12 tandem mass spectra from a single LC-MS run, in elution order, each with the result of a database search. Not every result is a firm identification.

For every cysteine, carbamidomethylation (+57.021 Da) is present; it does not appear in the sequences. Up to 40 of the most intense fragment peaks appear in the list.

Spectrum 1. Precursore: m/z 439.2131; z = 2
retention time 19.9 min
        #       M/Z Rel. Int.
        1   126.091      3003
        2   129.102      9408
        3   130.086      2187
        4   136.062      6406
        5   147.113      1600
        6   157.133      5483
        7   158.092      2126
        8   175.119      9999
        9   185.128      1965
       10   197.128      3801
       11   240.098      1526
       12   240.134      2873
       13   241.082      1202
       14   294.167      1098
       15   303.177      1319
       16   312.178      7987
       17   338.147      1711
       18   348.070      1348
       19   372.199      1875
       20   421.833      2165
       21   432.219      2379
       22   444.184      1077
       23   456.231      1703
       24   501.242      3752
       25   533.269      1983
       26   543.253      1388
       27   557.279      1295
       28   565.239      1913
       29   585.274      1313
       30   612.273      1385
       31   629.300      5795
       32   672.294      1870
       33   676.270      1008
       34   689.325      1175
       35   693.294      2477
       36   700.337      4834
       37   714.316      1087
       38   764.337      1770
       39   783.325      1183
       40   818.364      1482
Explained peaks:
157.133: a2
158.092: y1-NH3
175.119: y1
185.128: b2
338.147: y5-H2O++
372.199: y3-CH4SO
501.242: y4-CH4SO
565.239: y4
629.300: y5-CH4SO
676.270: y5-NH3
693.294: y5
700.337: y6-CH4SO
764.337: y6
Sequences that fit:
* LAQENM[Oxidation]R 98%
Modified residues: oxidation on M6
Elemental formula: C34H60N12O13S
Intensity explained: 41%
Taxon: Homo sapiens
Termini: one end was not made by the enzyme
Order not fixed by the main ion series: E4-M6

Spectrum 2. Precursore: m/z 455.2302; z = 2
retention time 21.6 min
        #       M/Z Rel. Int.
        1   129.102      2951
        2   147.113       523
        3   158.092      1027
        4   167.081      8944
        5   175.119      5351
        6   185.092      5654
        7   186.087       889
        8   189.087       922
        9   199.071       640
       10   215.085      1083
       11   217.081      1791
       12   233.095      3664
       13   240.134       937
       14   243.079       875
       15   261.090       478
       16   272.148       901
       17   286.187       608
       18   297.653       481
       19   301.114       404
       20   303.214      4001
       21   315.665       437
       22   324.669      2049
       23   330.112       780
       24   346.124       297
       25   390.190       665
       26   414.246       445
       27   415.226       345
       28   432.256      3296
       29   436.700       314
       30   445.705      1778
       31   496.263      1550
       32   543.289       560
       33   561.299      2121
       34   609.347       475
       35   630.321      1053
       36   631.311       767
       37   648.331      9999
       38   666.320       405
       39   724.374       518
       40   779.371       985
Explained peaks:
158.092: a2
175.119: y1
186.087: b2
301.114: b3
496.263: y4
609.347: y5
724.374: y6
Sequences that fit:
* NADIPSHR 60%

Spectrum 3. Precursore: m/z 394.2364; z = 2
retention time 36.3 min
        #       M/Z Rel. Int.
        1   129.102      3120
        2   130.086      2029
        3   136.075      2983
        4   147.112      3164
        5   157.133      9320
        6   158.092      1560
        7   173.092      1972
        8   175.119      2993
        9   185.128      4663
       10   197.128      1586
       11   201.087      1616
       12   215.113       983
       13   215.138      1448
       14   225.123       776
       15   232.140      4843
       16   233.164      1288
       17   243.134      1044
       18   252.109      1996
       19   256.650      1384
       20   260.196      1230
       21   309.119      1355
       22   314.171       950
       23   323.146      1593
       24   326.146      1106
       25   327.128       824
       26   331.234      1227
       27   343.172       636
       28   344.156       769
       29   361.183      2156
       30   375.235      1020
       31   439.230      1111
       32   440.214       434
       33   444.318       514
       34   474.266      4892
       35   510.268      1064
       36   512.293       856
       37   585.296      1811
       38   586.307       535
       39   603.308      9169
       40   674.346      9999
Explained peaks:
129.102: y1-H2O
130.086: y1-NH3
147.112: y1
260.196: y2
326.146: b3-H2O
327.128: b3-NH3
331.234: y3
344.156: b3
439.230: b4-H2O
440.214: b4-NH3
444.318: y4
510.268: b5-H2O
Sequences that fit:
* QSQLALK 85%
Modified residues: none
Elemental formula: C34H62N10O11
Intensity explained: 18%
Termini: one end was not made by the enzyme
Order not fixed by the main ion series: Q1-Q3

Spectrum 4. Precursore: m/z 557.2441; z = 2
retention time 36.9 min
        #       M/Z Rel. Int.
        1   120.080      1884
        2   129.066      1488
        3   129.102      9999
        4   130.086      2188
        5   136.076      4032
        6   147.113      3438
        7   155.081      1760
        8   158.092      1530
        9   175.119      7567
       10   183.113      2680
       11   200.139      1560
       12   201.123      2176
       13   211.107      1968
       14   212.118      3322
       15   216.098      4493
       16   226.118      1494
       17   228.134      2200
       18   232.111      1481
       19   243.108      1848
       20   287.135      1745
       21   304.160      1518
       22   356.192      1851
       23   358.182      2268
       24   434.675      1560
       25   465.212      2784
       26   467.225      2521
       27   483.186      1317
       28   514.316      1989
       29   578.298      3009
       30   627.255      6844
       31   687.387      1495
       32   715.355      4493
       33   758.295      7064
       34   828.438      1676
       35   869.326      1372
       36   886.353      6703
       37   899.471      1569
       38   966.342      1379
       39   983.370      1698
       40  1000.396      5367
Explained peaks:
136.076: imm. Y
158.092: y1-NH3
175.119: y1
200.139: a2
211.107: b2-NH3
228.134: b2
243.108: int NQ
287.135: y2-NH3
304.160: y2
356.192: b3
434.675: y6-H2O++
467.225: y3
627.255: y4
758.295: y5
869.326: y6-NH3
886.353: y6
983.370: y7-NH3
1000.396: y7
Sequences that fit:
* INQMCYER 99%
Modified residues: only the fixed ones
Elemental formula: C45H72N14O15S2
Intensity explained: 50%
Termini: one end was not made by the enzyme
Order not fixed by the main ion series: none

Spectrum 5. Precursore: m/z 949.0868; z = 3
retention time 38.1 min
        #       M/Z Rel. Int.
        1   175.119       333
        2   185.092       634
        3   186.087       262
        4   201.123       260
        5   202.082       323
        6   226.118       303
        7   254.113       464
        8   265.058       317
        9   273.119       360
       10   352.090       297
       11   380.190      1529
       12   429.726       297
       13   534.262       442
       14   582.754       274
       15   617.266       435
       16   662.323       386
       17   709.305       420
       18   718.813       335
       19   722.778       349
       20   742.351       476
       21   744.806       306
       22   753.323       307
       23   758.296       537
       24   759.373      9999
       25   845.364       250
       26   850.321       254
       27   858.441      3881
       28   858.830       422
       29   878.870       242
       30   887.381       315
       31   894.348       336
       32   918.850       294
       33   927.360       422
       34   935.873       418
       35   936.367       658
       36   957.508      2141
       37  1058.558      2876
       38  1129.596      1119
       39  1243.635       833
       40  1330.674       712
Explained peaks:
175.119: y1
185.092: b2
186.087: int NA
201.123: int TV
202.082: int SN
226.118: int PQ
254.113: b3-H3PO4
265.058: int PS[Phospho]
273.119: int SNA
352.090: b3
380.190: y7++
429.726: y8++
534.262: y5
662.323: y6
709.305: b15-H3PO4++
722.778: b14++
742.351: y7-NH3
758.296: b15++
759.373: y7
845.364: b18-H3PO4++
850.321: b17-NH3++
858.441: y8
858.830: b17++
894.348: b18++
935.873: b19-H2O++
936.367: b19-NH3++
957.508: y9
1058.558: y10
1129.596: y11
1243.635: y12
1330.674: y13
Sequences that fit:
* SPS[Phospho]PGPNHTSNSSNASNATVVPQNSSAR 60%
* S[Phospho]PSPGPNHTSNSSNASNATVVPQNSSAR 25%
Taxon: Homo sapiens

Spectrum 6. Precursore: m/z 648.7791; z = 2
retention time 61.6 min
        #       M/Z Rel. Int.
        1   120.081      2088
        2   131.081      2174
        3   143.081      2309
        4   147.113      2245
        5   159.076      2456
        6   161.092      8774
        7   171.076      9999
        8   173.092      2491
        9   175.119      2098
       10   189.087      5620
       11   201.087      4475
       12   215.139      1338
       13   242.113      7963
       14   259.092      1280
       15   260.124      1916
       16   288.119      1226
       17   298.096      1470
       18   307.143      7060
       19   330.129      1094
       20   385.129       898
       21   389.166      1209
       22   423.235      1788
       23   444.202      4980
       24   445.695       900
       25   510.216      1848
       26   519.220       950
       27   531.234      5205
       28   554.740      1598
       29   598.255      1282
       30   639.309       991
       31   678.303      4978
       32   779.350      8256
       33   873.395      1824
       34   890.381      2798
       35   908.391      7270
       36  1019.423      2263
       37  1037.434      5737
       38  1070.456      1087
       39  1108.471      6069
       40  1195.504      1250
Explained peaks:
120.081: imm. F
131.081: int SA-CO
147.113: y1
159.076: int SA
161.092: a2
171.076: b2-H2O
173.092: int AE-CO
189.087: b2
201.087: int AE
242.113: b3-H2O
259.092: int EE
260.124: b3
288.119: int SAE
298.096: int HC
307.143: y2
330.129: int AEE
385.129: int SHC
389.166: b4
444.202: y3
445.695: y7-H2O++
510.216: y8-H2O++
519.220: y8++
531.234: y4
554.740: y9++
598.255: y10++
678.303: y5
779.350: y6
890.381: y7-H2O
908.391: y7
1019.423: y8-H2O
1037.434: y8
1108.471: y9
1195.504: y10
Sequences that fit:
* TSAEETFSHCK 99%
Modified residues: only the fixed ones
Elemental formula: C53H81N15O21S
Intensity explained: 91%
Taxon: Homo sapiens
Termini: one end was not made by the enzyme
Order not fixed by the main ion series: none

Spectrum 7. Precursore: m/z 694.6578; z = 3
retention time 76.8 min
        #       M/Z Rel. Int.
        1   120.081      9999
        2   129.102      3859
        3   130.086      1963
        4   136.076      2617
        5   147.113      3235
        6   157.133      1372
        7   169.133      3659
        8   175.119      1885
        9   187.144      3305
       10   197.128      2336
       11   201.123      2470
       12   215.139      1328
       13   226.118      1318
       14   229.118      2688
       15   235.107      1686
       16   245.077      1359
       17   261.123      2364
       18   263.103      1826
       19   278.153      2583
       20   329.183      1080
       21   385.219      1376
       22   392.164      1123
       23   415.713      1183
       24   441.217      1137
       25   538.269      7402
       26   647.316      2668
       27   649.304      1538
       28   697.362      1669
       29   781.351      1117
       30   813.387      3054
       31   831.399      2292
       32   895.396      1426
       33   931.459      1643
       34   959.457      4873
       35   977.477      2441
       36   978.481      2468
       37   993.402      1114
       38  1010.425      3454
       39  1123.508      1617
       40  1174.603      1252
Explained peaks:
120.081: imm. F
129.102: y1-H2O
130.086: y1-NH3
136.076: imm. Y
147.113: y1
201.123: int DL-CO
229.118: int DL
235.107: a2
261.123: y2-NH3
263.103: b2
278.153: y2
329.183: int SQI
385.219: int DLR
392.164: int PYM
441.217: y3
538.269: y4
647.316: b5
649.304: y5-H2O
781.351: y6
813.387: b7-H2O
831.399: b7
895.396: y7
931.459: a8
959.457: b8
993.402: y8-NH3
1010.425: y8
1123.508: y9
Sequences that fit:
* FDLRDPSQIDNNEPYMK 99%
Modified residues: none
Elemental formula: C90H136N24O31S
Intensity explained: 74%
Taxon: Homo sapiens
Termini: one end was not made by the enzyme
Order not fixed by the main ion series: F1-D2, L3-D5, P6-S7, N12-E13

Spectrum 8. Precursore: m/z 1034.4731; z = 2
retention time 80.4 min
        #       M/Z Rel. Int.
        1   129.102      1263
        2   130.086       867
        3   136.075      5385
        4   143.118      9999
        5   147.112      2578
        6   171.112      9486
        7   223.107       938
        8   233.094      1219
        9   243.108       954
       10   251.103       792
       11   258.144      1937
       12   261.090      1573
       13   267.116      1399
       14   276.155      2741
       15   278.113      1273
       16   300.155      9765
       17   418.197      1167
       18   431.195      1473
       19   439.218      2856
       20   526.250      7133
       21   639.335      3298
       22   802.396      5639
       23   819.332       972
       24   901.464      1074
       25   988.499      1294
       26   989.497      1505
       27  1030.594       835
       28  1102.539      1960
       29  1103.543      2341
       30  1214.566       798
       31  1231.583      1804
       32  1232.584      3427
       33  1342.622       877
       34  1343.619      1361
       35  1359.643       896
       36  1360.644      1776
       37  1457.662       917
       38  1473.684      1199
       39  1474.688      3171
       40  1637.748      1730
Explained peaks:
129.102: y1-H2O
130.086: y1-NH3
136.075: imm. Y
143.118: a2
147.112: y1
171.112: b2
223.107: int SY-CO
233.094: int EM-CO
243.108: int NQ
251.103: int SY
258.144: y2-H2O
261.090: int EM
276.155: y2
278.113: int YN
300.155: b3
431.195: b4
439.218: y3
526.250: y4
639.335: y5
802.396: y6
819.332: b7-NH3
901.464: y7
988.499: y8
989.497: y8 13C
1102.539: y9
1103.543: y9 13C
1214.566: y10-NH3
1231.583: y10
1232.584: y10 13C
1342.622: y11-NH3
1343.619: y11-NH3 13C
1359.643: y11
1360.644: y11 13C
1473.684: y12
1474.688: y12 13C
Sequences that fit:
* GIEMYNQENSVYLSYEK via the M+1 peak 99%
Modified residues: none
Elemental formula: C91H135N21O32S
Intensity explained: 94%
Taxon: Homo sapiens
Order not fixed by the main ion series: G1-I2

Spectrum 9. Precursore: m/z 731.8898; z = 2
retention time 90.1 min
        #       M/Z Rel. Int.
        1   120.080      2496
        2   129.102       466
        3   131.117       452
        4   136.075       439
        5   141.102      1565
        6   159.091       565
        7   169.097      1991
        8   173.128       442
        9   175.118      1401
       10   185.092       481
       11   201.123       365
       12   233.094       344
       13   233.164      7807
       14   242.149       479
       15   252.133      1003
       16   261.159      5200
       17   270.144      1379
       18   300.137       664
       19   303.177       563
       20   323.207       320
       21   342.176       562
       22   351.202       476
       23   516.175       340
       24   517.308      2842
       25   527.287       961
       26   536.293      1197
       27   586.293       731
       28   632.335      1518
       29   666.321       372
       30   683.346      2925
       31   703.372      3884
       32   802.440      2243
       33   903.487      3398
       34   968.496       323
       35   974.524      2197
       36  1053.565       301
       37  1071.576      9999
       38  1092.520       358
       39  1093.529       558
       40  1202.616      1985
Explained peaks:
120.080: imm. F
141.102: int PA-CO
169.097: int PA
173.128: int TV-CO
175.118: y1
201.123: int TV
233.164: a2
252.133: int PAT-H2O
261.159: b2
270.144: int PAT
300.137: int MPA
517.308: y5
527.287: y11-H2O++
536.293: y11++
632.335: y6
703.372: y7
802.440: y8
903.487: y9
974.524: y10
1053.565: y11-H2O
1071.576: y11
1202.616: y12
Sequences that fit:
* FIMPATVADATAVR 99%
Modified residues: none
Elemental formula: C65H107N17O19S
Intensity explained: 84%
Termini: one end was not made by the enzyme
Order not fixed by the main ion series: F1-I2, A10-V13

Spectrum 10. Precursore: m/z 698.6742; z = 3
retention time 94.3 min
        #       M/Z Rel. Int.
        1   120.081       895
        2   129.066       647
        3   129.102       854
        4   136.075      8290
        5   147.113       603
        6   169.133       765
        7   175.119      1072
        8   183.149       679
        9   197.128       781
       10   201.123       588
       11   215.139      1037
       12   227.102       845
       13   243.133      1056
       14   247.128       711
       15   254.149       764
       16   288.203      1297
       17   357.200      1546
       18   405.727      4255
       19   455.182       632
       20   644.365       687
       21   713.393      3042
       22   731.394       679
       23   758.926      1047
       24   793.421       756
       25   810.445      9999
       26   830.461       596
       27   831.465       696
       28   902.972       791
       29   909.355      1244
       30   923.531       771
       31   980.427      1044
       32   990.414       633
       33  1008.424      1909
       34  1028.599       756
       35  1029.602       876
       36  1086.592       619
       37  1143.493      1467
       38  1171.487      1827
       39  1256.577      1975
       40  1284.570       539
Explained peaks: -
Sequences that fit: unidentified

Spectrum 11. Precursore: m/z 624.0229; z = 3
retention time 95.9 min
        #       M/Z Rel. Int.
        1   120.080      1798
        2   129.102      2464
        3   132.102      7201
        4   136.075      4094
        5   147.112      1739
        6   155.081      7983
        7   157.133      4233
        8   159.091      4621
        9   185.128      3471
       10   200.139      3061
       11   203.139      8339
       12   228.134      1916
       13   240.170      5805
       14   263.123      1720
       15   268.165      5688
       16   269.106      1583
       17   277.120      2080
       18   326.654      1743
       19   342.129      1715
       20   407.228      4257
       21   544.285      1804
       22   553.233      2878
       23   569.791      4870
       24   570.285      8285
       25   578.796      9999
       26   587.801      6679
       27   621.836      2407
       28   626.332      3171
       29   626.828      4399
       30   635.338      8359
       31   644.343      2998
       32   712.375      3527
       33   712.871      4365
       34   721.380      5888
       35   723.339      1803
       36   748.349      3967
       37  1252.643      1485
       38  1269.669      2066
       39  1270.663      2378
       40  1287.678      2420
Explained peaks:
132.102: y1
155.081: int PG
185.128: y2-H2O
200.139: a2
203.139: y2
228.134: b2
268.165: int IPG
544.285: b11++
578.796: b12-H2O++
587.801: b12++
635.338: b13-H2O++
644.343: b13++
712.375: b15-H2O++
712.871: b15-NH3++
721.380: b15++
1269.669: b13-H2O
1270.663: b13-NH3
1287.678: b13
Sequences that fit:
* QVASHVGLHSASIPGILAL 90%
Modified residues: none
Elemental formula: C84H140N24O24
Intensity explained: 55%
Termini: one end was not made by the enzyme
Order not fixed by the main ion series: Q1-V2, A3-A11, P14-G15

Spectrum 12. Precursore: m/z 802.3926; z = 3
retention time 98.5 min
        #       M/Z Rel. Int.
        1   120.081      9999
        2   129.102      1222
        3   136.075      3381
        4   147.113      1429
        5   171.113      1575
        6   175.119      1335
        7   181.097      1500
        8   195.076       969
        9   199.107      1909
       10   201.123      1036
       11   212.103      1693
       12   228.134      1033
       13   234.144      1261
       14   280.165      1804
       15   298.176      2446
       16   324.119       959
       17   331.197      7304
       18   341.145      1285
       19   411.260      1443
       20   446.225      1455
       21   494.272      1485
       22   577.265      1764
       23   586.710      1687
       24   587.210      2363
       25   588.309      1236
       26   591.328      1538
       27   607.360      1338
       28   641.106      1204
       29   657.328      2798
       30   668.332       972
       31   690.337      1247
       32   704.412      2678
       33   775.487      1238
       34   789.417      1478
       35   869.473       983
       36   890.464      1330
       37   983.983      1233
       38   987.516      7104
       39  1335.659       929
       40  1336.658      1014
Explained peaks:
175.119: y1
195.076: b2-NH3
212.103: b2
324.119: b3-NH3
341.145: b3
588.309: y5
668.332: y11++
1335.659: y11
1336.658: y11 13C
Sequences that fit:
* NPEVAMDSIIHMTQHISPTQR 85%
Modified residues: none
Elemental formula: C101H165N31O33S2
Intensity explained: 13%
Taxon: Homo sapiens
Termini: one end was not made by the enzyme
Order not fixed by the main ion series: N1-P2, V4-I10, H11-I16, S17-Q20

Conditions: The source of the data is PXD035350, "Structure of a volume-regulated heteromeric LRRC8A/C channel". Species listed for the study: Homo sapiens and Mus musculus. Affinity-purified LRRC8A/C volume-regulated anion channel complexes from HEK293 cells (endogenous or overexpressed) were analysed by targeted mass spectrometry. Heavy-labelled reference peptides were used to determine the absolute ratio of LRRC8A to LRRC8C subunits. Digestion: trypsin. Instrument = Orbitrap Exploris 480.